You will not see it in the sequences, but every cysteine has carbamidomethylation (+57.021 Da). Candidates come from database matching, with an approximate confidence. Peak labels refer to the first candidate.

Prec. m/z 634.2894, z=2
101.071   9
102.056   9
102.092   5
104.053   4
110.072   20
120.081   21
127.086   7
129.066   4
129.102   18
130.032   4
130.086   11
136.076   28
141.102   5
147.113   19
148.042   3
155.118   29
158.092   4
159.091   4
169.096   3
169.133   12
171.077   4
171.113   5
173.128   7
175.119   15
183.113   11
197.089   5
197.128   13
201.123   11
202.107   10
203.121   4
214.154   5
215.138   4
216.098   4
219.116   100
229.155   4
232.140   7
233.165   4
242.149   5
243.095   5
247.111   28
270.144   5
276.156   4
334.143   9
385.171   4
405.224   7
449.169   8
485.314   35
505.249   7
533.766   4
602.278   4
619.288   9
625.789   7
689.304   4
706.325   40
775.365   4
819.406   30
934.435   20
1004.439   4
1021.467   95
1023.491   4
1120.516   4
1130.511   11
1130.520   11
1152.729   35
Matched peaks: 219.116 -> a2; 1021.467 -> y9; 706.325 -> y6; 819.406 -> y7; 247.111 -> b2; 934.435 -> y8; 175.119 -> y1; 183.113 -> b2-64; 201.123 -> int IS; 619.288 -> y5; 334.143 -> b3; 449.169 -> b4; 505.249 -> y4; 232.140 -> y2; 173.128 -> int IS-28; 270.144 -> b3-64; 159.091 -> Imm-W; 158.092 -> y1-17; 689.304 -> y6-17; 104.053 -> Imm-M; 1004.439 -> y9-17; 385.171 -> b4-64
Best candidate: M[Oxidation]VSDISNSWGR (high, 99%)
Modifications: oxidation on M1; Elemental formula: C52H82N16O19S; Intensity explained: 51%; Bonds covered: 8 of 10; Precursor neutral mass: 1266.564 Da

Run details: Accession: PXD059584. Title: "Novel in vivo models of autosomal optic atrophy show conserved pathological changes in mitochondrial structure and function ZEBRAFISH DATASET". Species of origin: Danio rerio. Conditions of this sample: material: larval heads. Peptides were generated by digestion with trypsin. Measurements were performed with Q Exactive as the instrument. Note that fragments of known charge are reported as if singly charged.